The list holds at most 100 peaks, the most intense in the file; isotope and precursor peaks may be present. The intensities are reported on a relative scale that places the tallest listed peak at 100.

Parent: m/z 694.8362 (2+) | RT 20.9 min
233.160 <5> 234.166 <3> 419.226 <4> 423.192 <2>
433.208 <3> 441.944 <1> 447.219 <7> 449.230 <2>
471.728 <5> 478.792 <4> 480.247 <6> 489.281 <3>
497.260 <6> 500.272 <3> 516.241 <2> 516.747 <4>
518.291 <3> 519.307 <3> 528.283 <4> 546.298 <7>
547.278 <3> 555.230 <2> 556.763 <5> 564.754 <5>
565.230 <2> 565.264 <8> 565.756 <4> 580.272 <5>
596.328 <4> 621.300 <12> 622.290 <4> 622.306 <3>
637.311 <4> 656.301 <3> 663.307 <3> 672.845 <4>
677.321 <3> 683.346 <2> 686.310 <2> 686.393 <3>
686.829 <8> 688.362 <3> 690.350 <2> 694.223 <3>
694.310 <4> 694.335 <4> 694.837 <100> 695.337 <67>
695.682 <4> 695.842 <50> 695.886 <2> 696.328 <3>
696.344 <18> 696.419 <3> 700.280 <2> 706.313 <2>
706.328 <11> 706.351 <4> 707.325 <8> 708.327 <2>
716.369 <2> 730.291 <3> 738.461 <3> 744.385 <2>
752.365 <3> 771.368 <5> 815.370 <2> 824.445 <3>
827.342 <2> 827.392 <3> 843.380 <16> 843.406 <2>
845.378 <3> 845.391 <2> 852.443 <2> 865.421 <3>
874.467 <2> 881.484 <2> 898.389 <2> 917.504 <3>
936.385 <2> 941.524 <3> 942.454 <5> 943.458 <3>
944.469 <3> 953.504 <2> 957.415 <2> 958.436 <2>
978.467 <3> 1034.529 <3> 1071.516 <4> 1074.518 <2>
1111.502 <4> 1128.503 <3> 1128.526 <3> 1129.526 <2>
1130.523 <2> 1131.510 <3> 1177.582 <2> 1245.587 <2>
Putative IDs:
1) FLGEVHC[Carbamidomethyl]GTNVR | 99%
Modifications: carbamidomethylation on C7; Calculated mass: 1387.6667 Da; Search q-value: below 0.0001; Source protein: Protein-arginine deiminase type-2 (PADI2, Q9Y2J8); Residues whose order the peaks leave open: T9-R12
Assigned peaks:
m/z 233.16: a2
m/z 419.23: a4
m/z 447.22: b4
m/z 471.73: y8(2+)
m/z 489.28: y4
m/z 528.28: b5-18
m/z 546.30: b5
m/z 564.75: y10(2+)
m/z 621.30: y11(2+)
m/z 683.35: b6
m/z 694.84: p(2+)
m/z 695.34: p(2+) 13C
m/z 695.84: p(2+) 13C2
m/z 696.34: p(2+) 13C3
m/z 706.33: y6
m/z 707.33: y6 13C
m/z 708.33: y6 13C2
m/z 843.38: b7
m/z 942.45: y8
m/z 943.46: y8 13C
m/z 944.47: y8 13C2
m/z 1071.52: y9
m/z 1111.50: y10-17
m/z 1128.53: y10
m/z 1129.53: y10 13C
m/z 1130.52: y10 13C2

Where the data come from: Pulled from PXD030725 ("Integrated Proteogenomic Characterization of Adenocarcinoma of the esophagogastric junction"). The biological material was derived from Homo sapiens. Sample conditions: material: esophagogastric junction tissue. Digestion of the proteins employed trypsin. MS instrument: autoflex.